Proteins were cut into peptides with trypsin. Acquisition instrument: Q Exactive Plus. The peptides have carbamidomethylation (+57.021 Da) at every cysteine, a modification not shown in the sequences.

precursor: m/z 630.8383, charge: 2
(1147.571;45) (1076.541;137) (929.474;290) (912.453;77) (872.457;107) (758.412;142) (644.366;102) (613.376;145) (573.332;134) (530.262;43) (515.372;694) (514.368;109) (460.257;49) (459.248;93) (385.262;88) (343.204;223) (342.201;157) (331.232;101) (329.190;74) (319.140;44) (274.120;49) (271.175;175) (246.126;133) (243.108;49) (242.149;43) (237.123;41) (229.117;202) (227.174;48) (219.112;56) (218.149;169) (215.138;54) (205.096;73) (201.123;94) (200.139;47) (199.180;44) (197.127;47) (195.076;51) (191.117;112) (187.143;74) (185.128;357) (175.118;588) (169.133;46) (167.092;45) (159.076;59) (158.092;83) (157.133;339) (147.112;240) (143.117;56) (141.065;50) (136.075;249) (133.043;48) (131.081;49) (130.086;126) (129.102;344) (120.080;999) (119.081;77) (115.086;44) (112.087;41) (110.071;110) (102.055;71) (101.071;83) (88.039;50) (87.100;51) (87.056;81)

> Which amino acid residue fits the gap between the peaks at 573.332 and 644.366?
A difference of 71.034 is observed; it matches alanine (A), residue mass 71.037.

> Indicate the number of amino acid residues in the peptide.
12 amino acid residues.

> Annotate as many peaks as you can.
87.056 = immonium N, 101.071 = immonium Q, 120.080 = immonium F, 129.102 = y1-H2O, 130.086 = y1-NH3, 147.112 = y1, 157.133 = a2, 185.128 = b2, 191.117 = internal-AF-CO, 200.139 = y2-H2O, 201.123 = y2-NH3, 205.096 = internal-FG, 218.149 = y2, 219.112 = internal-AF, 242.149 = internal-QL, 243.108 = internal-NQ, 319.140 = internal-FGN, 331.232 = y3, 530.262 = y10-NH3(2+), 573.332 = y5, 644.366 = y6, 758.412 = y7, 872.457 = y8, 912.453 = y9-NH3, 929.474 = y9, 1076.541 = y10, 1147.571 = y11

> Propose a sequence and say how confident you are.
{"LAFGNNANQLAK": "confident"}

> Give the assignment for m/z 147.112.
Ion: y1. m/z: 147.112. Corresponds to the last residue (K), charge 1+.